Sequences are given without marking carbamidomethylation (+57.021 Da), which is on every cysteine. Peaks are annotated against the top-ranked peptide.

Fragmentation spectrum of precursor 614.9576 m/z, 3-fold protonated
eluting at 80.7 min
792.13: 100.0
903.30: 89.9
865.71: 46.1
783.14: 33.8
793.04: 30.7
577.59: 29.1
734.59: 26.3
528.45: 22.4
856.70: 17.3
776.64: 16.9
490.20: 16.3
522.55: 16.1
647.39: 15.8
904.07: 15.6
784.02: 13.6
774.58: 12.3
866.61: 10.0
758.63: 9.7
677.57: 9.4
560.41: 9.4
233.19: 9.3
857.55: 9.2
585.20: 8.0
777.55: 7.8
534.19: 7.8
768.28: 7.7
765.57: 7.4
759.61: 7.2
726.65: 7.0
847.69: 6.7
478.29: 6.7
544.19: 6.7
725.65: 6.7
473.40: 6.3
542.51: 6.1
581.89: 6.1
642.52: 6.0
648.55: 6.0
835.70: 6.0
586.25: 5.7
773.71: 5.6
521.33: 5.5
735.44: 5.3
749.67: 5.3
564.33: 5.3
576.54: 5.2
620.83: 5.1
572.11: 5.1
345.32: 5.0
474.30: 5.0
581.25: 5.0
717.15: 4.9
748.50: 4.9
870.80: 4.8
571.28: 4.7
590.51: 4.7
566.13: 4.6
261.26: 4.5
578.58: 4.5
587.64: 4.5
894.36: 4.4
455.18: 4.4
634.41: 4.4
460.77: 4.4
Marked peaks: none
Match: no confident match
Neutral mass: 1841.851 Da

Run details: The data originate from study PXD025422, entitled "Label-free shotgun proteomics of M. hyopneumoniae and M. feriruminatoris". The study covers Mesomycoplasma hyopneumoniae 232 and Mycoplasma feriruminatoris. Recorded for this sample: strain: 232; material: cells; medium: Hayflick medium without glucose with 0.5% sodium pyruvate; time: 48 h growth. The digest was prepared with trypsin. Tandem mass spectra were obtained on LTQ Orbitrap Velos by means of CID fragmentation. Expect fragment mass errors of up to 0.5 m/z.